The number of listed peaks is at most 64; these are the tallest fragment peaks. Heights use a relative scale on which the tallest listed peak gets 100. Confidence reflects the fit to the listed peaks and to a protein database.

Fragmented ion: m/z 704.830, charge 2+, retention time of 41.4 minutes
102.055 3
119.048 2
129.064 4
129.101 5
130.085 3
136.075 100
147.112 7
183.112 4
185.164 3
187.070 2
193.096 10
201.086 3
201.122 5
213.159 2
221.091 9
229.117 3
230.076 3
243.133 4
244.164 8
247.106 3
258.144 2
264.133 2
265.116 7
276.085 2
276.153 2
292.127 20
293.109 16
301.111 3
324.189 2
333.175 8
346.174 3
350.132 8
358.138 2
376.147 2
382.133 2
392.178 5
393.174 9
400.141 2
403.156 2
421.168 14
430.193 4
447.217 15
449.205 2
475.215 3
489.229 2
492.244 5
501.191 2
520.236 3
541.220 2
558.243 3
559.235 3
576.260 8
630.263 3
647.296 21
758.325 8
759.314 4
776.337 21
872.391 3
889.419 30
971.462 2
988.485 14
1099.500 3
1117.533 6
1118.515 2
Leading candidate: AGYEVLEAENGEK
Confidence: 99%
Theoretical neutral mass: 1407.6518 Da
Bond coverage: 11 of 12
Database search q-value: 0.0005
Taxon: Nitrospira moscoviensis
Order taken from the database: A1-G2
Explained peaks: {"102.055": "imm. E", "129.064": "b2", "129.101": "y1-H2O", "130.085": "y1-NH3", "136.075": "imm. Y", "147.112": "y1", "185.164": "int VL-CO", "187.070": "int GE", "193.096": "int GY-CO", "201.086": "int EA", "201.122": "int EV-CO", "213.159": "int VL", "221.091": "int GY", "229.117": "int EV", "243.133": "int LE", "258.144": "y2-H2O", "264.133": "a3", "265.116": "int YE-CO", "276.153": "y2", "292.127": "b3", "293.109": "int YE", "301.111": "int ENG", "333.175": "y3", "350.132": "int GYE", "392.178": "int YEV", "393.174": "a4", "403.156": "b4-H2O", "421.168": "b4", "430.193": "y4-NH3", "447.217": "y4", "492.244": "a5", "520.236": "b5", "558.243": "y5-H2O", "559.235": "y5-NH3", "576.260": "y5", "630.263": "y6-NH3", "647.296": "y6", "758.325": "y7-H2O", "759.314": "y7-NH3", "776.337": "y7", "872.391": "y8-NH3", "889.419": "y8", "971.462": "y9-NH3", "988.485": "y9", "1117.533": "y10"}

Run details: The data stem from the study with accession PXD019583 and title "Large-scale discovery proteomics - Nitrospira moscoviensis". The sample was obtained from Nitrospira moscoviensis. The proteins had been digested by trypsin. Run on Q Exactive.